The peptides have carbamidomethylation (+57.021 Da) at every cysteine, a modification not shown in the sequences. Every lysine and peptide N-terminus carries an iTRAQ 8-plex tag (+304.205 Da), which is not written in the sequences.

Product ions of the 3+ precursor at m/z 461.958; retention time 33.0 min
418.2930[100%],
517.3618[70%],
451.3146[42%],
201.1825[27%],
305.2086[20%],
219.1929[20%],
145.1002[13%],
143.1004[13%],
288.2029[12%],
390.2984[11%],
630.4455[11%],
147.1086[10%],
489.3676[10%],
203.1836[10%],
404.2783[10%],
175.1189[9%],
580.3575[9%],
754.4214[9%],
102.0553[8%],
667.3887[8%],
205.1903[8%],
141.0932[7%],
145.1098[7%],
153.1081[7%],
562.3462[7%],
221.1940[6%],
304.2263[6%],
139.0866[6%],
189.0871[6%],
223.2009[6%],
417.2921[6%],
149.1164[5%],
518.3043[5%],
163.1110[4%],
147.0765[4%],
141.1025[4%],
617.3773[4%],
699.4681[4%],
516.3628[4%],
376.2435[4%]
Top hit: LVLSSEK
Probability: 0.99
Alternatives: none found
Monoisotopic mass: 1382.8594 Da; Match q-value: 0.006; Observed mass: 1382.852 Da; Residues whose order the peaks leave open: none
Interpreted peaks:
immonium E	102.0553
whole tag	305.2086
a1	390.2984
b1	418.2930
y1	451.3146
a2	489.3676
b2	517.3618
y2-H2O	562.3462
y2	580.3575
b3	630.4455
y3	667.3887
b4-H2O	699.4681
y4	754.4214

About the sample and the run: Sample organism: Homo sapiens. Sample conditions: material: uterosacral ligament connective tissue. The protease here was trypsin. Spectrometer: Q Exactive.